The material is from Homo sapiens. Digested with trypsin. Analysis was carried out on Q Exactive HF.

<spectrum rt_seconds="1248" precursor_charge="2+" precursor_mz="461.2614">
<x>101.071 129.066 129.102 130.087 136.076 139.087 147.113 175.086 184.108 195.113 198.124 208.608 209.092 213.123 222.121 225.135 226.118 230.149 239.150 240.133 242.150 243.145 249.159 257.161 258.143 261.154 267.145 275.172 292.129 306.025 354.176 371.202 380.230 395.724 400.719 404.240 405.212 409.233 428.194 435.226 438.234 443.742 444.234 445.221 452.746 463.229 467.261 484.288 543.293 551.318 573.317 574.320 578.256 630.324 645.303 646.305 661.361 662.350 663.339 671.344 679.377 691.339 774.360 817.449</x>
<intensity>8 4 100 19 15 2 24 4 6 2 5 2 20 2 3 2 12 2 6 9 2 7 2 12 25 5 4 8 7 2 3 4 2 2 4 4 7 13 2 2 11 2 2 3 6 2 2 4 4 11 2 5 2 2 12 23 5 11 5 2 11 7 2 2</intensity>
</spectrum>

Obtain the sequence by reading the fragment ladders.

Precursor m/z 461.2614, charge 2+, neutral mass 920.508 Da.

Starting from water plus a proton (19.018), the y series reads from the C-terminus:
y1 147.113: +128.095 = K
y2 275.172: +128.059 = Q
y3 438.234: +163.062 = Y
y4 551.318: +113.084 = L/I
y5 679.377: +128.059 = Q
Final y -> MH+: 242.14 = a gap that fits E + L/I, or K + N (order open)

b ions: N-terminus first, starting mass one proton (1.007):
b2 243.145: +242.138 = a gap that fits E + L/I, or K + N (order open)
b3 371.202: +128.057 = Q
b4 484.288: +113.086 = L/I
Step from the last b ion to MH+ less water: 419.22 = residues not identified by this step

These singly charged ions give only part of the sequence: <242.138>QLYQK. Each L may be isoleucine.

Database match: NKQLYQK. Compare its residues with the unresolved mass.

Gap 242.138 -> NK (242.138)
Whole peptide: calculated 920.508 Da, measured 920.508.

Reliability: 99%
Peak assignments:
101.071	imm. Q
129.102	y1-18
130.087	y1-17
136.076	imm. Y
147.113	y1
225.135	b2-18
226.118	b2-17
243.145	b2
257.161	y2-18
258.143	y2-17
275.172	y2
354.176	b3-17
371.202	b3
395.724	y6-17^2+
404.240	y6^2+
405.212	QLY internal
438.234	y3
452.746	precursor-17^2+
467.261	b4-17
484.288	b4
551.318	y4
630.324	b5-17
662.350	y5-17
679.377	y5